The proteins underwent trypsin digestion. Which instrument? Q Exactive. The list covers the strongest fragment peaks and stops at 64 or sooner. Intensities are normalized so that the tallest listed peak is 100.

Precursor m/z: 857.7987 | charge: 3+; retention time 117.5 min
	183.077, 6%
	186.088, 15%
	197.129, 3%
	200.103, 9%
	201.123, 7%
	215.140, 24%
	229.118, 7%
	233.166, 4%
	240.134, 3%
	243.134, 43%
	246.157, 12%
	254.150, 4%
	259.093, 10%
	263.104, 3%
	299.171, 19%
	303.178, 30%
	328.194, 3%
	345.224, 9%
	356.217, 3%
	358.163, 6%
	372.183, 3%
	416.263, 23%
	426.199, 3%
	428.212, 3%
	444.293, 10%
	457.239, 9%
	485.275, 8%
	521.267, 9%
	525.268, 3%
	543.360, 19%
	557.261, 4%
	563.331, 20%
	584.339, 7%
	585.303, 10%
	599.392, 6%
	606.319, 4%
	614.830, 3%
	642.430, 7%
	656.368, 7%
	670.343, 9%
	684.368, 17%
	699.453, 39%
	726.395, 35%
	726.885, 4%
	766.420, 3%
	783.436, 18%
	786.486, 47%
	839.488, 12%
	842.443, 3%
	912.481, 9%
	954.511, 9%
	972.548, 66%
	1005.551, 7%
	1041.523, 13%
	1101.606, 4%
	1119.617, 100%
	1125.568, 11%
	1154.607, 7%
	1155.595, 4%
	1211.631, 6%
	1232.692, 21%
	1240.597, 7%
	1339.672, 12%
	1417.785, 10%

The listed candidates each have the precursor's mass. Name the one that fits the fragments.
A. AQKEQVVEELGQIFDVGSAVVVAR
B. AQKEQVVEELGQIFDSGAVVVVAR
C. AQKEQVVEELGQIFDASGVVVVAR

Best fit: C
Matches (b and y ions) = 23 for A, 24 for B and 26 for C.

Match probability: 0.99
Fragment matches: b2-NH3 183.077, GQ internal 186.088, b2 200.103, VE-CO internal 201.123, EL-CO internal 215.140, VE internal 229.118, EL internal 243.134, y2 246.157, EE internal 259.093, FD internal 263.104, LGQ internal 299.171, b3 328.194, y3 345.224, VEE internal 358.163, ELGQ internal 428.212, y4 444.293, b4 457.239, KEQV internal 485.275, b9^2+ 521.267, y5 543.360, b5 585.303, b11^2+ 606.319, y6 642.430, b12^2+ 670.343, b6 684.368, y7 699.453, b13^2+ 726.885, b7-NH3 766.420, b7 783.436, y8 786.486, b8 912.481, y10 972.548, b9 1041.523, y11-H2O 1101.606, y11 1119.617, b10 1154.607, b11 1211.631, y12 1232.692, b12 1339.672, y14 1417.785